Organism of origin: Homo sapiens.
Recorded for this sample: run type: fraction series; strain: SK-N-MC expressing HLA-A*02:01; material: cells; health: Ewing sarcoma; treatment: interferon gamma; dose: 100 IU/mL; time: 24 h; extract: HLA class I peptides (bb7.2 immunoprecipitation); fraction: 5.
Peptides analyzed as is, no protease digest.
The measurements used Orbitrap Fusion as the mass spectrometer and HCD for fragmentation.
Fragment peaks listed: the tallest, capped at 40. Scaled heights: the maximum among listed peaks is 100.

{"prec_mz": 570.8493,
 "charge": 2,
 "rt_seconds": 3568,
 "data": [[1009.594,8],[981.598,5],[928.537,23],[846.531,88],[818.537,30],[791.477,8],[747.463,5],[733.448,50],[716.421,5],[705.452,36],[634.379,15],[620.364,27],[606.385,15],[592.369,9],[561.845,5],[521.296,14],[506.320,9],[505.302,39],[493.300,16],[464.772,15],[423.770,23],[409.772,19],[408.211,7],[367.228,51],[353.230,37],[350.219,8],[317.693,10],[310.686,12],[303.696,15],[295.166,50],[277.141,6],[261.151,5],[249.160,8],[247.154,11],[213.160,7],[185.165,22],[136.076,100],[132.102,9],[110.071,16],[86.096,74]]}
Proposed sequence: VLHRNLIYL, almost certain, 99%
Modifications: none
Molecular formula: C54H89N15O12
Explained intensity: 82%
Source protein: SS18-like protein 2 (SS18L2, Q9UHA2)
Residues: 53-61
Neutral mass: 1139.684 Da
Peak assignments:
86.10: immonium L/I
110.07: immonium H
132.10: y1+
136.08: immonium Y
185.17: a2+
213.16: b2+
295.17: y2+
310.69: b5++
350.22: b3+
367.23: b6++
408.21: int HRN
423.77: b7++
464.77: y7++
505.30: b8++
506.32: b4+
521.30: int LHRN
561.85: precursor-H2O++
592.37: a5+
620.36: b5+
705.45: a6+
716.42: b6-NH3+
733.45: b6+
791.48: y6+
818.54: a7+
846.53: b7+
928.54: y7+
981.60: a8+
1009.59: b8+